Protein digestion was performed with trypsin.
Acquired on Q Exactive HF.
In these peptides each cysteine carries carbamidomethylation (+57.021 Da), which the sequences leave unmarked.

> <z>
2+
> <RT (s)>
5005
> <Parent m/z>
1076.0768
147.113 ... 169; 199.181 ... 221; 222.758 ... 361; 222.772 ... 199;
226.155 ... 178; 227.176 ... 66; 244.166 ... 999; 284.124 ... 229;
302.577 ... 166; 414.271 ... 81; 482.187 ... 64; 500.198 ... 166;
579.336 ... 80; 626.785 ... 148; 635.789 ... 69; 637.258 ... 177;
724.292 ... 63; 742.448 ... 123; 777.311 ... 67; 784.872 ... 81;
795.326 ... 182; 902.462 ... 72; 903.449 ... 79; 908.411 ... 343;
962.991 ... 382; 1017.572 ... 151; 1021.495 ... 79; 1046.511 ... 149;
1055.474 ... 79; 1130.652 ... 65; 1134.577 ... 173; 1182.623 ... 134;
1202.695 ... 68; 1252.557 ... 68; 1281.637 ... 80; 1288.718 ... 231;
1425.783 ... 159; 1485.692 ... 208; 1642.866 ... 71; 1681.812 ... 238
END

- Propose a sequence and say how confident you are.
  ILPADSEHSAIFQSIQGLPK (0.99)

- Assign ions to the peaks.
  147.11 y(1) | 244.17 y(2) | 414.27 y(4) | 742.45 y(7) | 1017.57 y(9) | 1130.65 y(10) | 1288.72 y(12) | 1425.78 y(13) | 962.99 y(18)^2 | 227.18 b(2) | 1021.50 b(10) | 1134.58 b(11) | 1281.64 b(12) | 226.16 y(2)-H2O | 199.18 a(2) | 284.12 int(PAD) | 500.20 int(PADSE) | 637.26 int(PADSEH)

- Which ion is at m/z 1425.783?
  m/z 1425.783: y(13), the last 13 residues (HSAIFQSIQGLPK), charge 1+.

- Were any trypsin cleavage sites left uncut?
  It has none.